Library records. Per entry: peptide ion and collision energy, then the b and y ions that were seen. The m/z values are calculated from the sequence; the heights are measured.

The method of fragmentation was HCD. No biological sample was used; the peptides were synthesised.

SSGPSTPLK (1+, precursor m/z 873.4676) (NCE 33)
147.113 15 y1
232.093 2 b3
260.197 10 y2
329.146 6 b4
357.250 100 y3
458.297 13 y4
517.225 4 b6
545.329 1 y5
642.382 11 y6
699.404 18 y7
727.362 4 b8
786.436 3 y8

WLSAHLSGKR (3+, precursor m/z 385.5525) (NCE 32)
175.119 36 y1
224.137 3 y4++
280.679 3 y5++
300.171 2 b2
303.214 3 y2
349.209 76 y6++
360.235 19 y3
384.727 20 y7++
428.243 44 y8++
447.267 100 y4
484.785 28 y9++
560.352 85 y5
697.410 17 y6
768.448 8 y7
855.480 5 y8

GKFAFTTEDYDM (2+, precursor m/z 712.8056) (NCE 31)
150.058 87 y1
186.124 1 b2
265.085 92 y2
333.192 8 b3
404.229 22 b4
428.149 4 y3
441.721 2 b8++
499.235 4 b9++
551.298 42 b5
652.345 25 b6
753.393 18 b7
882.436 28 b8
997.463 100 b9
1160.526 35 b10
1275.553 60 b11

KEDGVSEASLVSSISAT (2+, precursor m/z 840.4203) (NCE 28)
120.066 18 y1
191.103 19 y2
258.145 5 b2
278.135 25 y3
373.172 8 b3
391.219 9 y4
408.690 2 b8++
430.193 2 b4
452.206 11 b9++
478.251 5 y5
508.748 45 b10++
529.262 53 b5
558.283 100 b11++
565.283 14 y6
601.799 26 b12++
616.294 14 b6
645.315 7 b13++
664.351 8 y7
701.857 4 b14++
745.373 40 b15++
777.435 2 y8
780.891 3 b16++
816.373 30 b8
903.405 34 b9
1016.490 91 b10
1115.558 97 b11
1202.590 30 b12
1289.622 26 b13
1402.706 13 b14
1489.738 1 b15

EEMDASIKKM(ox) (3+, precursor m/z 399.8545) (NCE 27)
166.053 17 y1
259.092 3 b2
268.167 4 y4++
294.148 11 y2
311.683 28 y5++
347.202 52 y6++
404.715 100 y7++
422.243 21 y3
470.236 93 y8++
534.757 6 y9++
535.327 15 y4
622.359 29 y5
693.396 19 y6
808.423 23 y7

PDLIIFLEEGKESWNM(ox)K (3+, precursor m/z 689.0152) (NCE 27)
147.113 5 y1
213.087 57 b2
294.148 4 y2
326.171 60 b3
408.191 6 y3
439.255 30 b4
498.234 8 y8++
552.339 11 b5
562.756 5 y9++
594.270 3 y4
627.277 8 y10++
681.302 8 y5
683.819 14 y11++
692.872 2 b12++
699.408 11 b6
757.353 47 y12++
810.345 9 y6
812.492 3 b7
813.895 100 y13++
870.437 51 y14++
886.449 1 b15++
926.979 49 y15++
938.440 2 y7
941.534 2 b8
984.493 44 y16++
995.461 9 y8
1124.504 7 y9
1253.547 7 y10
1366.631 4 y11
1513.699 3 y12

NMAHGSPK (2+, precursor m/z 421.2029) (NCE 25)
147.113 7 y1
244.166 13 y2
246.091 38 b2
263.143 11 y5++
298.661 16 y6++
317.128 15 b3
331.198 5 y3
364.181 32 y7++
388.219 20 y4
454.187 7 b4
511.208 3 b5
525.278 45 y5
596.315 100 y6
598.240 7 b6
695.293 2 b7
727.356 7 y7

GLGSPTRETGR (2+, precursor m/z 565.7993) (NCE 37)
171.113 100 b2
175.119 86 y1
228.134 68 b3
232.140 14 y2
309.670 6 y5++
315.166 24 b4
333.188 84 y3
408.720 42 y7++
452.236 22 y8++
462.231 34 y4
480.746 36 y9++
537.289 12 y10++
669.368 14 b7
798.410 34 b8
816.432 16 y7
899.458 12 b9
956.480 32 b10
960.486 8 y9

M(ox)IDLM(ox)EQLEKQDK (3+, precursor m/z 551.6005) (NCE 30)
147.113 23 y1
261.127 17 b2
262.140 10 y2
376.154 10 b3
380.714 3 y6++
390.198 11 y3
444.743 3 y7++
489.238 3 b4
509.264 40 y8++
518.293 18 y4
582.782 22 y9++
639.324 25 y10++
647.336 25 y5
696.837 100 y11++
753.379 21 y12++
760.420 19 y6
888.479 6 y7
1017.521 8 y8

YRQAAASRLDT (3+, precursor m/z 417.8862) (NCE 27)
120.066 15 y1
224.619 14 b3++
235.092 3 y2
260.137 19 b4++
295.656 9 b5++
296.158 4 y5++
320.172 9 b2
331.174 1 b6++
331.677 3 y6++
448.230 39 b3
452.741 12 b8++
504.278 6 y4
509.283 2 b9++
519.267 62 b4
544.794 8 y10++
566.797 40 b10++
590.305 31 b5
591.310 66 y5
661.342 4 b6
662.347 100 y6
733.384 18 y7
804.421 1 y8